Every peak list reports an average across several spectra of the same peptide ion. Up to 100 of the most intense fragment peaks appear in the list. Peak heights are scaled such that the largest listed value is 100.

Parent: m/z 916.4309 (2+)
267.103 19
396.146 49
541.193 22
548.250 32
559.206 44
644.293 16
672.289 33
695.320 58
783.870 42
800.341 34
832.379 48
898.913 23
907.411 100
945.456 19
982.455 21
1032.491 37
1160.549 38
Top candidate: EHEYLQSLHFNC(cam)VR (prob. 99%)
PTMs: carbamidomethylation on C12; Chemical formula: C80H118N24O24S; Order not fixed by the main ion series: E1-H2, N11-R14
Annotated peaks: {"907.411": "precursor-H2O(2+)", "695.320": "y5", "396.146": "b3", "832.379": "y6", "559.206": "b4", "1160.549": "y9", "1032.491": "y8", "800.341": "b6", "672.289": "b5", "548.250": "y4", "541.193": "b4-H2O", "982.455": "b8-H2O", "267.103": "b2", "945.456": "y7", "644.293": "a5"}

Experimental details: The origin of the sample is Zea mays. The data were collected using CID fragmentation.